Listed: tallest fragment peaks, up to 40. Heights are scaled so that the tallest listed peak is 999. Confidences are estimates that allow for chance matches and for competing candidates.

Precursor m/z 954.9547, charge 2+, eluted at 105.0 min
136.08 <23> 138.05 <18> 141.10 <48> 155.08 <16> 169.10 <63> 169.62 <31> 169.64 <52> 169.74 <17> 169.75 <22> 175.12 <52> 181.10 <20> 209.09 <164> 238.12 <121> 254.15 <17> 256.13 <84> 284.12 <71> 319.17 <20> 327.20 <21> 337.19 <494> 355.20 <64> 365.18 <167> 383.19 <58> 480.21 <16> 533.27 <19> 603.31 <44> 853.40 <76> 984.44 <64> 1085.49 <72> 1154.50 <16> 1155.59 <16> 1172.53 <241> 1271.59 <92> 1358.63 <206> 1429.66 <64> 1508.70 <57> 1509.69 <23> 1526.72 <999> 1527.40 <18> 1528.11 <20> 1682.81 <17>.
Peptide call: EPGVPASVSTMSYGELER
Estimated confidence: 0.99
Mods: none
Calculated monoisotopic mass: 1907.8935 Da
Backbone bonds with an ion: 12 of 17
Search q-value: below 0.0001
Protein match: Myosin-14 (Myh14, Q6URW6)
Taxon: Mus musculus
Observed mass: 1907.895 Da
Fragment assignments:
1526.72 y14
1172.53 y10
1358.63 y12
365.18 b4-H2O
209.09 b2-H2O
1271.59 y11
256.13 a3
853.40 y7
1085.49 y9
284.12 b3
355.20 a4
1429.66 y13
984.44 y8
169.10 internal PA
383.19 b4
1508.70 y14-H2O
175.12 y1
141.10 internal PA-CO
603.31 y5
1509.69 y14-NH3
136.08 Imm-Y
533.27 b6-H2O
254.15 internal PGV
1682.81 y16
155.08 internal PG

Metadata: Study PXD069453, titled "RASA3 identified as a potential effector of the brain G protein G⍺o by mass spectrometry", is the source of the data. Sample source (organism): Mus musculus. The sample: material: whole brain lysate immunoprecipitate; treatment: anti-Gαo IP, GDP; dose: 100 µM nucleotide; extract: gel plug in-gel tryptic digest. Peptides were generated by digestion with trypsin. How were the spectra acquired? On Q Exactive Plus, using HCD.